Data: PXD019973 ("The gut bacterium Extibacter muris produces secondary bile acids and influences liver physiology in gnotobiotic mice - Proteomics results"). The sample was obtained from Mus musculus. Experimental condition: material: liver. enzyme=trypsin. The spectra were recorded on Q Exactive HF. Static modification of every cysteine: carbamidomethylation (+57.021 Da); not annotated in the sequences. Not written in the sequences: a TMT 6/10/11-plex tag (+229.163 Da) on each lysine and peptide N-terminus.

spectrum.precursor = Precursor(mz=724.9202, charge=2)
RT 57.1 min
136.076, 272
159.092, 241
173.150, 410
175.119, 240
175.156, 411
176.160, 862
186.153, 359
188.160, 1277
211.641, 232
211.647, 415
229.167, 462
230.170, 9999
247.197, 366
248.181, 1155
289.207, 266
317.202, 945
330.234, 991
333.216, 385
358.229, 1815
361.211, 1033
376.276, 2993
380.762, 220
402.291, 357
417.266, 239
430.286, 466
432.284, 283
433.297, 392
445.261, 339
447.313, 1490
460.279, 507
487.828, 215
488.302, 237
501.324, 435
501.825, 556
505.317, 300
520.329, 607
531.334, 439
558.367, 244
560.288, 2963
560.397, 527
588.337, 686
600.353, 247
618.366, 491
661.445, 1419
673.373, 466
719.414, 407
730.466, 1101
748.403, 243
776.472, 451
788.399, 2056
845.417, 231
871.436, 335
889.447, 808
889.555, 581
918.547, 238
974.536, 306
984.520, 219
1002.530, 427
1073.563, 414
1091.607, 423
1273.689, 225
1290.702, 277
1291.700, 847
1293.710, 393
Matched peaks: 376.276 y1, 447.313 y2, 560.397 y3, 661.445 y4, 776.472 y5, 889.555 y6, 1091.607 y8, 358.229 b1, 445.261 b2, 560.288 b3, 673.373 b4, 788.399 b5, 889.447 b6, 1002.530 b7, 1073.563 b8, 430.286 y2-NH3, 871.436 b6-H2O, 984.520 b7-H2O, 330.234 a1, 417.266 a2, 974.536 a7, 230.170 cleaved tag
Shortlist:
1. QSDLDTLAK (secure)
Modifications: only the fixed ones; Explained intensity: 60%; Bonds covered: 8 of 8; Source protein: Ornithine transcarbamylase, mitochondrial (Otc, P11725); Species: Mus musculus; Precursor neutral mass: 1447.826 Da; Order taken from the database: none